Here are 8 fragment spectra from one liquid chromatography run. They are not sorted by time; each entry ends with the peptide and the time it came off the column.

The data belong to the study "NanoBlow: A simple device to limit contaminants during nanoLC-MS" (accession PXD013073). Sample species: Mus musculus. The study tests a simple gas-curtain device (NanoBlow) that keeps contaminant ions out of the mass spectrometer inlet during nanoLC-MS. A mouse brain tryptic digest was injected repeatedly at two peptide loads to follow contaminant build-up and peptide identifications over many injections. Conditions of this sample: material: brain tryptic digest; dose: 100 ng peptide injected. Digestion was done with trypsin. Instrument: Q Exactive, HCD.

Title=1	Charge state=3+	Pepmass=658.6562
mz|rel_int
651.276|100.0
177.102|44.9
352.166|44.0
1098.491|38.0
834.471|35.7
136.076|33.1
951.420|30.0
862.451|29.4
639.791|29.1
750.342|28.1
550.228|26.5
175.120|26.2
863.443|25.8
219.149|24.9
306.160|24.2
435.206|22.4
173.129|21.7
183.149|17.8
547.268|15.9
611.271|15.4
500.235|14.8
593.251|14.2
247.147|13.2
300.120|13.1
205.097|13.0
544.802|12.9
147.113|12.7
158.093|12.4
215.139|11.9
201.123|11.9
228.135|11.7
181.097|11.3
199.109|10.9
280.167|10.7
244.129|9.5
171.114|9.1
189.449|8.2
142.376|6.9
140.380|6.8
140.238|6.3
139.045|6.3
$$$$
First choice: GFFVQPTVFSNVTDEMR, probability 99%
Fragment annotation:
y1 +R: 175.120
y2 +M: 306.160
y3 +E: 435.206
y4 +D: 550.228
y5 +T: 651.276
y6 +V: 750.342
y8 +SN: 951.420
y9 +F: 1098.491
b2 +GF: 205.097
b3 +F: 352.166
y1-NH3: 158.093
a2: 177.102
int PT-CO: 171.114
int TV-CO: 173.129
int PT-H2O: 181.097
int PT: 199.109
int TV: 201.123
int FV-CO: 219.149
int VQ: 228.135
int FV: 247.147
Eluted at 93.8 min

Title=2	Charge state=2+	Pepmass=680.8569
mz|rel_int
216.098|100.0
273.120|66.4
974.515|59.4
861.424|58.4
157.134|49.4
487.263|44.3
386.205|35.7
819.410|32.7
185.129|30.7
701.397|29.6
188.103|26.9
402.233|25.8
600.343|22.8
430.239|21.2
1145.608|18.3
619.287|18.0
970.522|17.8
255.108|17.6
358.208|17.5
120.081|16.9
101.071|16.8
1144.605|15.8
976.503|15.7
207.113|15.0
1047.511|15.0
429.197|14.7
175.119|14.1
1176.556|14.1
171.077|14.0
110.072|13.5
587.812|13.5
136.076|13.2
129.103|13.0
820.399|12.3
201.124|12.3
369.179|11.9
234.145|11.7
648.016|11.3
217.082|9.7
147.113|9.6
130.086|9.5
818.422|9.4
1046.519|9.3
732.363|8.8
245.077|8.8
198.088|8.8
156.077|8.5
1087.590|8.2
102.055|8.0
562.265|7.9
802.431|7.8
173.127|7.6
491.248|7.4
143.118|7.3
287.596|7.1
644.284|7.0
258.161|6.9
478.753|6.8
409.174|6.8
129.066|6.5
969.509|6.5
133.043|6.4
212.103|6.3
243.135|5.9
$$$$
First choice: AIEDISLGC(cam)PASK, probability 90%
Fragment annotation:
y1 +K: 147.113
y2 +S: 234.145
y4 +PA: 402.233
y5 +C(cam): 562.265
y6 +G: 619.287
y8 +SL: 819.410
y10 +DI: 1047.511
y11 +E: 1176.556
b2 +AI: 185.129
b4 +ED: 429.197
y1-H2O: 129.103
y1-NH3: 130.086
a2: 157.134
imm. E: 102.055
imm. C(cam): 133.043
Likely interfering peptide: NTGIIC(cam)TIGPASR [z=2] - y1 175.119, b2 216.098, b3 273.120, b4 386.205, y4 430.239, y5 487.263, y6 600.343, y7 701.397, y8 861.424, y9 974.515, y10 1087.590
Eluted at 51.3 min

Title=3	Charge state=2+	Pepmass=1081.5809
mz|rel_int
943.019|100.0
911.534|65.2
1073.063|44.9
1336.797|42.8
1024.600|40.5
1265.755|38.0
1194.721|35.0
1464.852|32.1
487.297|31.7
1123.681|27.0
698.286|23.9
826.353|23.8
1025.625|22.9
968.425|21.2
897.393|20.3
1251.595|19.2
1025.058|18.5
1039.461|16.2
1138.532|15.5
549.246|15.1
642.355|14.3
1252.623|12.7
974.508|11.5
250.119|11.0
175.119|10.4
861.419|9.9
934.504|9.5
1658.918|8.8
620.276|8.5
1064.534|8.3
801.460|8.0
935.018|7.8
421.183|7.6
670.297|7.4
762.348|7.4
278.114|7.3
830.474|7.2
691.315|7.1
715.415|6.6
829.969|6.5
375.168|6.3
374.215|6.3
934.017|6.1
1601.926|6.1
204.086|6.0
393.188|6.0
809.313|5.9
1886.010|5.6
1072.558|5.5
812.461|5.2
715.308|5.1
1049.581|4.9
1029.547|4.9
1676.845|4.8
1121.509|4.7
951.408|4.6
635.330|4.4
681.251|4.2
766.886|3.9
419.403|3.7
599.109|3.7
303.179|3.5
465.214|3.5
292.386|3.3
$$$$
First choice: NYPEGHQAAAVLPVLDLAQR, probability 99%
Fragment annotation:
y1 +R: 175.119
y2 +Q: 303.179
y3 +A: 374.215
y4 +L: 487.297
y6 +LD: 715.415
y8 +PV: 911.534
y9 +L: 1024.600
y10 +V: 1123.681
y11 +A: 1194.721
y12 +A: 1265.755
y13 +A: 1336.797
y14 +Q: 1464.852
y15 +H: 1601.926
y15++: 801.460
y16 +G: 1658.918
y16++: 829.969
y18++ +PE: 943.019
b2 +NY: 278.114
b3 +P: 375.168
b6 +EGH: 698.286
b7 +Q: 826.353
b8 +A: 897.393
b9 +A: 968.425
b10 +A: 1039.461
b11 +V: 1138.532
b12 +L: 1251.595
y18-H2O++: 934.017
y18-NH3++: 934.504
b6-NH3: 681.251
b7-NH3: 809.313
b9-NH3: 951.408
b11-NH3: 1121.509
a2: 250.119
a6: 670.297
p-H2O++: 1072.558
p-NH3++: 1073.063
int PEGH: 421.183
int PEGHQ: 549.246
int PEGHQA: 620.276
y16++ isotope: 830.474
Eluted at 79.1 min

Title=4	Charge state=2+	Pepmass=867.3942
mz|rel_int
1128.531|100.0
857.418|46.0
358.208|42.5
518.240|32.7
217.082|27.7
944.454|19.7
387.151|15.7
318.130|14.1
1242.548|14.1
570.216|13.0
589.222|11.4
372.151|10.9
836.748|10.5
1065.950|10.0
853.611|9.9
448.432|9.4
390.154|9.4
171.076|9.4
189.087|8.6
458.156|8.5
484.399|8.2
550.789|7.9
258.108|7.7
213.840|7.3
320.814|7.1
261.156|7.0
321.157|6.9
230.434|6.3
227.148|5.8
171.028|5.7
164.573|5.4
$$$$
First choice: SETSSNPSSPEIC(cam)PNK, probability 99%
Fragment annotation:
y2 +NK: 261.156
y3 +P: 358.208
y4 +C(cam): 518.240
y7 +PEI: 857.418
y8 +S: 944.454
y10 +PS: 1128.531
b2 +SE: 217.082
b3 +T: 318.130
b4-H2O: 387.151
a2: 189.087
Eluted at 28.5 min

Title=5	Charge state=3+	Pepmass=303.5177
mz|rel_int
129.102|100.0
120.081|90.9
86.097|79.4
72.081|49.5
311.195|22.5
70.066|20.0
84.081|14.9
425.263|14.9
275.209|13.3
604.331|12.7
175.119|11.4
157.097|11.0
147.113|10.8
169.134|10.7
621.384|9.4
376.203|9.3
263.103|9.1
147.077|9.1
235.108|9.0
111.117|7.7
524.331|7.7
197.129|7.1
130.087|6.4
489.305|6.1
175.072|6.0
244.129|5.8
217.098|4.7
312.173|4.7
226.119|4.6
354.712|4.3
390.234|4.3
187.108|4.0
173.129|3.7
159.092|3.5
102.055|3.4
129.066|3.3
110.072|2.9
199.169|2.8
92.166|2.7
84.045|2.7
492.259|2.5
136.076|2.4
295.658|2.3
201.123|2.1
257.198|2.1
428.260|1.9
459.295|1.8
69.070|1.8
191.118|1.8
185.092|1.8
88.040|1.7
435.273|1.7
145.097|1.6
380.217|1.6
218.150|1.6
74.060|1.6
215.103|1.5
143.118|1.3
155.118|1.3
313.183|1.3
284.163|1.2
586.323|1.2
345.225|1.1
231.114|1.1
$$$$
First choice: LSSPVLHR, probability 99%
Fragment annotation:
y1 +R: 175.119
y3 +LH: 425.263
y4 +V: 524.331
y5 +P: 621.384
y5++: 311.195
y6++ +S: 354.712
b2 +LS: 201.123
a2: 173.129
int SPV: 284.163
imm. P: 70.066
imm. V: 72.081
imm. L/I: 86.097
imm. H: 110.072
Eluted at 27.7 min

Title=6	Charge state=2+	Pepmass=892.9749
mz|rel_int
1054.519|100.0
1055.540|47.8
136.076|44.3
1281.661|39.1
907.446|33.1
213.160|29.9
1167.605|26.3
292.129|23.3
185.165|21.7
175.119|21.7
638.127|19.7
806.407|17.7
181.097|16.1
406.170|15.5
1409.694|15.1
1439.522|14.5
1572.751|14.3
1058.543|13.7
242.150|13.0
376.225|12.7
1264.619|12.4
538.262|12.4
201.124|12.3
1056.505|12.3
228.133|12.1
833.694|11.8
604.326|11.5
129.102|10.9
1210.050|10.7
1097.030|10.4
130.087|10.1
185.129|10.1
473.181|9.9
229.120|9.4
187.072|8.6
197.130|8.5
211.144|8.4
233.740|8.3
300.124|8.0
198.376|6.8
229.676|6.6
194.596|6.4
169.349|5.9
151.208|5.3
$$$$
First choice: LVYQNIFTAMQAMVR, probability 99%
Fragment annotation:
y1 +R: 175.119
y5: 604.326
y7 +AM: 806.407
y8 +T: 907.446
y9 +F: 1054.519
y10 +I: 1167.605
y11 +N: 1281.661
y12 +Q: 1409.694
y13 +Y: 1572.751
b2 +LV: 213.160
b3 +Y: 376.225
y11-NH3: 1264.619
a2: 185.165
int NI: 228.133
int YQ: 292.129
int YQN: 406.170
imm. Y: 136.076
Eluted at 108.8 min

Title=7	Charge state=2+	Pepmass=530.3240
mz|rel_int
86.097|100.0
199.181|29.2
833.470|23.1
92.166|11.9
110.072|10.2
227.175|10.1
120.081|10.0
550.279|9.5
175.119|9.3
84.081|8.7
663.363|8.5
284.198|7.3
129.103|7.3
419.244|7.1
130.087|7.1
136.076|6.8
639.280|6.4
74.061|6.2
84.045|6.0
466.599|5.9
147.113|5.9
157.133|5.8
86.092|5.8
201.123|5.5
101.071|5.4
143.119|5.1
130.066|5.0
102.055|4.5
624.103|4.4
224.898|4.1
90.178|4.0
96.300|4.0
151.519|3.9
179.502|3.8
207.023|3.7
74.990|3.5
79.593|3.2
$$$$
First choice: LLGLLMPFR, probability 99%
Fragment annotation:
y1 +R: 175.119
y3 +PF: 419.244
y4 +M: 550.279
y5 +L: 663.363
y7 +GL: 833.470
b2 +LL: 227.175
b3 +G: 284.198
a2: 199.181
imm. L/I: 86.097
imm. F: 120.081
Eluted at 96.9 min

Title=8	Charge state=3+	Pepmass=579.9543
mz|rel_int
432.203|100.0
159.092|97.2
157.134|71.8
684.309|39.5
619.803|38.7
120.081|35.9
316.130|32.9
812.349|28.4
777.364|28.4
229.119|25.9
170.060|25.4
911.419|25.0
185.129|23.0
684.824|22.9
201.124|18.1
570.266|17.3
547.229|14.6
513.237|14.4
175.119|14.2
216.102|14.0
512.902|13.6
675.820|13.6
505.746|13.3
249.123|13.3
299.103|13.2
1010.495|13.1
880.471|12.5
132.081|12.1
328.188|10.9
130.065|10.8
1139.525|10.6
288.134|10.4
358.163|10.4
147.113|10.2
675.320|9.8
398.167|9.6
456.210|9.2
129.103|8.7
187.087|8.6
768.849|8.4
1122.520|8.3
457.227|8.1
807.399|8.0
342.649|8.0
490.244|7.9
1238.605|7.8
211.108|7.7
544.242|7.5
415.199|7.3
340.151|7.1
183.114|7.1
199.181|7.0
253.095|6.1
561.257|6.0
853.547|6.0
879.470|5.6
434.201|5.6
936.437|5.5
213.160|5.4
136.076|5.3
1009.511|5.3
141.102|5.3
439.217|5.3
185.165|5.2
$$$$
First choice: ALWEVEVVQHDPC(cam)R, probability 99%
Fragment annotation:
y1 +R: 175.119
y3 +PC(cam): 432.203
y4 +D: 547.229
y5++ +H: 342.649
y6 +Q: 812.349
y7 +V: 911.419
y7++: 456.210
y8 +V: 1010.495
y8++: 505.746
y9 +E: 1139.525
y9++: 570.266
y10 +V: 1238.605
y10++: 619.803
y12++ +WE: 777.364
b2 +AL: 185.129
y6-NH3++: 398.167
y9-H2O++: 561.257
y11-H2O++: 675.320
y12-NH3++: 768.849
a2: 157.134
int EV-CO: 201.124
int EV-H2O: 211.108
int EV: 229.119
int HD: 253.095
int WE-CO: 288.134
int WE: 316.130
int VEV: 328.188
int EVE-H2O: 340.151
int EVE: 358.163
int WEV: 415.199
int EVEV: 457.227
int WEVE: 544.242
imm. W: 159.092
y11-H2O++ isotope: 675.820
Eluted at 61.4 min